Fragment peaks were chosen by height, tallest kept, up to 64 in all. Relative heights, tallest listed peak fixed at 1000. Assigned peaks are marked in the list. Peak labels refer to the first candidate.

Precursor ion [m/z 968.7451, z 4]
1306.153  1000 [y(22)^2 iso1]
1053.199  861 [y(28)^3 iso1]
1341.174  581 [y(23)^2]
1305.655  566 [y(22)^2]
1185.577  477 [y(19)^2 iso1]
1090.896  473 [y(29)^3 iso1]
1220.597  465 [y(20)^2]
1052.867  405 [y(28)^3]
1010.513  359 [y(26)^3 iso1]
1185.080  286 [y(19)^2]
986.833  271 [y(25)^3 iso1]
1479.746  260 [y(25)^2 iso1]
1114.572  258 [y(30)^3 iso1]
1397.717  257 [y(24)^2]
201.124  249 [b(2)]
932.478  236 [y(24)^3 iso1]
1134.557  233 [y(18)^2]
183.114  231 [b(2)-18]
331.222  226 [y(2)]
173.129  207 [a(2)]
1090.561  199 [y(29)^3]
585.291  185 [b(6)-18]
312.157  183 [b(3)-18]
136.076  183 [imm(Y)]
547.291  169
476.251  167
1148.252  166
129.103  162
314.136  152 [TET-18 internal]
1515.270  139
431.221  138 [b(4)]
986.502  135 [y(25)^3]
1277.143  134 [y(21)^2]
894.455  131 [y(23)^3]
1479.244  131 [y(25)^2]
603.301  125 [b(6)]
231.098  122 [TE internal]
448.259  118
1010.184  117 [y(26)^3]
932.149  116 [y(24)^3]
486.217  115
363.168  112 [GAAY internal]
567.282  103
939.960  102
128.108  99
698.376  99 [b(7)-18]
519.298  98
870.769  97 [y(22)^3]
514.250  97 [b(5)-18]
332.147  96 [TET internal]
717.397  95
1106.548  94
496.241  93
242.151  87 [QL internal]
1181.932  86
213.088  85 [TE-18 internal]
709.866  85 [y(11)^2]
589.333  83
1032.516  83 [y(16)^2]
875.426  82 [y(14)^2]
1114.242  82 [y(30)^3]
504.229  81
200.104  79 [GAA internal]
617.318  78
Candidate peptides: {"VTETTALGAAYLAGLATGFWKSEDEIATMWQLDRR": 0.99}
Mass error: +6.8 ppm
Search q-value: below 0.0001
Protein match: Glycerol kinase (glpK, Q726H4)
Position in protein: 433-467
Measured neutral mass: 3870.951 Da

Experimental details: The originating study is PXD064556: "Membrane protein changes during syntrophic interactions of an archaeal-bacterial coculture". Species in the dataset: Nitratidesulfovibrio vulgaris str. Hildenborough and Methanococcus maripaludis S2. The sample: material: whole cells; medium: CCMA medium, anaerobic, 37 °C; time: stationary phase. The protease here was trypsin. For these measurements the instrument was Orbitrap Exploris 480 and fragmentation was done by HCD.